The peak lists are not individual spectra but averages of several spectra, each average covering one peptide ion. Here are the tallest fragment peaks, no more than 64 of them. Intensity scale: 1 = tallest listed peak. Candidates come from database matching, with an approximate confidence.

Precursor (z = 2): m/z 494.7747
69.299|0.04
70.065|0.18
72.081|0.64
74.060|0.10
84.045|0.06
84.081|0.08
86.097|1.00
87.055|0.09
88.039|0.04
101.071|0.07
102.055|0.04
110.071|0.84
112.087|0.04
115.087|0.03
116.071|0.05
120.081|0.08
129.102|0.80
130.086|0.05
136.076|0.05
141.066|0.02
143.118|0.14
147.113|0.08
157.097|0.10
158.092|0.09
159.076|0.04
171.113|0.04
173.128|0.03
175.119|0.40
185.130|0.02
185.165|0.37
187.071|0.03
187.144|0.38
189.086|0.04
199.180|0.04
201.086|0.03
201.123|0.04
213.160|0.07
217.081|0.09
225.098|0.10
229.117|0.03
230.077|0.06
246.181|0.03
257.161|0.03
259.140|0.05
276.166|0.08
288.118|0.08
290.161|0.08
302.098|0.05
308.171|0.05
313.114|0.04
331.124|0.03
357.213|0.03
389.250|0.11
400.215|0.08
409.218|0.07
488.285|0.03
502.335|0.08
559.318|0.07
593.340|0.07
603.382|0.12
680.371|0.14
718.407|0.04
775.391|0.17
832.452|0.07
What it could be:
  GVNDTLITR (99%)
Mods: none | Formula: C41H73N13O15 | Calculated monoisotopic mass: 987.5349 Da | Intensity explained: 51% | Backbone bonds with an ion: 7 of 8 | Order not fixed by the main ion series: G1-V2
Fragment annotation:
175.119  y1
276.166  y2
389.250  y3
502.335  y4
603.382  y5
718.407  y6
832.452  y7
157.097  b2
158.092  y1-NH3
259.140  y2-NH3
129.102  a2
189.086  int. DT-CO
217.081  int. DT
230.077  int. ND
313.114  int. NDT-H2O
331.124  int. NDT
72.081  Imm-V
74.060  Imm-T
86.097  Imm-L/I
87.055  Imm-N
88.039  Imm-D
112.087  Imm-R-NH3

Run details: The sample originates from Escherichia coli. The fragments were produced by HCD.